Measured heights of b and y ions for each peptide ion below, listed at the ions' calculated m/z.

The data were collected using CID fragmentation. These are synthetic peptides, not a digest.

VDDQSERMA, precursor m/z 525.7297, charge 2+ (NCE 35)
215.103=29 "b2"
221.095=14 "y2"
330.130=18 "b3"
377.197=36 "y3"
415.686=50 "b7^2"
418.682=18 "y7^2"
458.188=29 "b4"
476.195=7 "y8^2"
481.206=100 "b8^2"
506.239=29 "y4"
545.220=4 "b5"
593.271=100 "y5"
674.263=14 "b6"
721.330=29 "y6"
830.364=54 "b7"
836.357=75 "y7"
951.384=25 "y8"
961.404=7 "b8"

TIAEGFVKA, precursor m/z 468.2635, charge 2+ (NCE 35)
215.139=29 "b2"
218.150=5 "y2"
286.176=4 "b3"
317.218=2 "y3"
361.198=1 "y7^2"
415.219=6 "b4"
423.740=28 "b8^2"
521.308=8 "y5"
619.309=2 "b6"
650.351=8 "y6"
718.377=15 "b7"
721.388=100 "y7"
846.472=2 "b8"

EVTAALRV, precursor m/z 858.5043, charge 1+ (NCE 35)
274.187=2 "y2"
330.166=2 "b3"
387.271=4 "y3"
401.203=4 "b4"
458.309=5 "y4"
472.240=17 "b5"
529.346=10 "y5"
585.324=10 "b6"
630.393=18 "y6"
729.462=92 "y7"
741.425=100 "b7"

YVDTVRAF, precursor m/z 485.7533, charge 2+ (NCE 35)
166.086=100 "y1"
237.123=6 "y2"
263.139=32 "b2"
354.687=91 "y6^2"
367.695=6 "b6^2"
378.166=3 "b3"
393.224=21 "y3"
403.214=76 "b7^2"
404.222=29 "y7^2"
479.214=12 "b4"
578.282=21 "b5"
593.341=15 "y5"
708.367=6 "y6"
805.420=62 "b7"
807.436=6 "y7"

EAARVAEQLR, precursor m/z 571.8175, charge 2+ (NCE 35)
175.119=12 "y1"
201.087=3 "b2"
272.124=7 "b3"
288.203=4 "y2"
299.669=2 "b6^2"
358.208=2 "y6^2"
364.190=3 "b7^2"
416.262=34 "y3"
428.225=15 "b4"
436.259=7 "y7^2"
471.778=8 "y8^2"
484.762=21 "b9^2"
507.296=100 "y9^2"
527.294=12 "b5"
545.304=24 "y4"
598.331=12 "b6"
616.341=40 "y5"
715.410=44 "y6"
727.373=39 "b7"
855.432=22 "b8"
871.511=2 "y7"
942.548=1 "y8"
968.516=25 "b9"

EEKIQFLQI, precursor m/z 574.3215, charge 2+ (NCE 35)
259.092=4 "b2"
260.160=55 "y2"
373.245=37 "y3"
387.187=6 "b3"
388.203=2 "b6^2"
444.745=13 "b7^2"
445.279=4 "y7^2"
500.271=64 "b4"
508.774=100 "b8^2"
509.800=7 "y8^2"
520.313=68 "y4"
628.330=29 "b5"
648.372=22 "y5"
761.456=12 "y6"
775.398=15 "b6"
888.483=35 "b7"
889.551=30 "y7"
1016.541=8 "b8"
1018.593=2 "y8"

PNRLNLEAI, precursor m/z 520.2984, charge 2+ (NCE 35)
203.139=8 "y2"
298.169=2 "b5^2"
332.182=3 "y3"
354.711=6 "b6^2"
368.204=3 "b3"
419.233=31 "b7^2"
445.266=9 "y4"
454.751=100 "b8^2"
481.288=4 "b4"
559.309=1 "y5"
595.331=8 "b5"
708.415=12 "b6"
828.494=1 "y7"
837.458=20 "b7"
908.495=10 "b8"

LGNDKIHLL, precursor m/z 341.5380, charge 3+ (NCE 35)
132.102=1 "y1"
171.113=1 "b2"
245.186=2 "y2"
312.216=2 "y5^2"
389.714=7 "b7^2"
400.183=1 "b4"
426.751=4 "y7^2"
446.256=9 "b8^2"
455.261=100 "y8^2"
495.329=1 "y4"

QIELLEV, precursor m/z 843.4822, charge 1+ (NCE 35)
360.213=1 "y3"
371.193=11 "b3"
473.297=2 "y4"
484.277=29 "b4"
597.361=67 "b5"
602.340=8 "y5"
726.403=100 "b6"

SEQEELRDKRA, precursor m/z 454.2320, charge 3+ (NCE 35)
217.082=12 "b2"
374.251=9 "y3"
379.735=7 "y6^2"
436.709=15 "b7^2"
444.257=6 "y7^2"
508.778=15 "y8^2"
572.807=100 "y9^2"
637.328=2 "y10^2"

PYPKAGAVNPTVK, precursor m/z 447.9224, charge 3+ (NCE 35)
261.123=7 "b2"
393.229=1 "y8^2"
428.748=2 "y9^2"
492.795=2 "y10^2"
541.322=100 "y11^2"
548.793=1 "b11^2"
558.325=4 "y5"
622.854=7 "y12^2"
657.393=2 "y6"
785.452=2 "y8"
856.489=4 "y9"

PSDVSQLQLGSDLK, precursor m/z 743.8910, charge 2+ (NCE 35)
260.197=17 "y2"
300.119=24 "b3"
375.224=5 "y3"
380.714=1 "y7^2"
399.187=21 "b4"
462.256=10 "y4"
486.219=6 "b5"
501.285=3 "y9^2"
519.277=45 "y5"
594.335=1 "y11^2"
614.278=17 "b6"
632.361=43 "y6"
727.362=20 "b7"
760.420=29 "y7"
855.421=17 "b8"
873.504=50 "y8"
968.505=23 "b9"
1001.563=26 "y9"
1025.526=6 "b10"
1088.595=100 "y10"
1112.558=6 "b11"
1187.663=16 "y11"
1227.585=36 "b12"
1302.690=15 "y12"
1340.669=8 "b13"
1389.722=9 "y13"

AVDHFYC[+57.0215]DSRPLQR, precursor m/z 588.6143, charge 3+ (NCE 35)
378.727=73 "y6^2"
423.199=2 "b4"
513.314=11 "y4"
516.256=3 "y8^2"
570.267=100 "b5"
597.788=11 "y9^2"
626.264=2 "b10^2"
671.322=28 "y10^2"
731.333=1 "b12^2"
733.330=2 "b6"
739.852=15 "y11^2"
756.448=1 "y6"
795.362=3 "b13^2"
797.365=23 "y12^2"
1008.388=20 "b8"